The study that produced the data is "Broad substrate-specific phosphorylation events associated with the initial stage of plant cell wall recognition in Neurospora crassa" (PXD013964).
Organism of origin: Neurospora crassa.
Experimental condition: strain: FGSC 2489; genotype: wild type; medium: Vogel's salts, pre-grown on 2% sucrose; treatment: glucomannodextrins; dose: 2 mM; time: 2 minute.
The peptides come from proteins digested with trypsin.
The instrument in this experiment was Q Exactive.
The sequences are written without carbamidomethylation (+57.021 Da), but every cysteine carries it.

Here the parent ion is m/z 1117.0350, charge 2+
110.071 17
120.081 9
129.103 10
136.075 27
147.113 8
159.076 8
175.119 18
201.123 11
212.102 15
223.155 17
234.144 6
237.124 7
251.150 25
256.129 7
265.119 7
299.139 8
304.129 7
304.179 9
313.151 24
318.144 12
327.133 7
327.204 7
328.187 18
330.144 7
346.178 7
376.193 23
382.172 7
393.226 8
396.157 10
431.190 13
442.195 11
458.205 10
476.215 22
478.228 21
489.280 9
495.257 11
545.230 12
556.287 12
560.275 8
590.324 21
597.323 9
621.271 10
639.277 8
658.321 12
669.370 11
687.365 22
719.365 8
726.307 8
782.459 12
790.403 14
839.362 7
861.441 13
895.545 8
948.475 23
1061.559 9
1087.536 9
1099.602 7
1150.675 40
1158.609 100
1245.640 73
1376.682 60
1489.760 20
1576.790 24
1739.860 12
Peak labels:
- y1 +R, 175.119
- y3 +SN, 376.193
- y4 +I, 489.280
- y5 +T, 590.324
- y6 +E, 719.365
- y7 +A, 790.403
- y8 +A, 861.441
- y9 +S, 948.475
- y10 +I, 1061.559
- y11 +P, 1158.609
- y12 +S, 1245.640
- y13 +M, 1376.682
- y14 +I, 1489.760
- y15 +S, 1576.790
- y16 +Y, 1739.860
- b2 +GT, 159.076
- b3-H2O, 212.102
- b4-H2O, 313.151
- b5-H2O, 476.215
- b6-H2O, 639.277
- b7-H2O, 726.307
- internal SI, 201.123
- internal TY-CO, 237.124
- internal TY, 265.119
- internal YY-CO, 299.139
- internal YY, 327.133
- immonium Y, 136.075
Candidates: {"GTATYYSIMSPISAAETISNR": "90%"}
Mods: none; Calculated monoisotopic mass: 2232.0732 Da; Precursor mass error: -8.0 ppm; Explained intensity: 57%; Cleavages seen: 16 of 20; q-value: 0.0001; Protein match: DUF427 domain-containing protein (NCU01855, Q7SD13); Residues: 77-97; Observed mass: 2232.055 Da; Residues whose order the peaks leave open: G1-T2, A3-Y5, S19-N20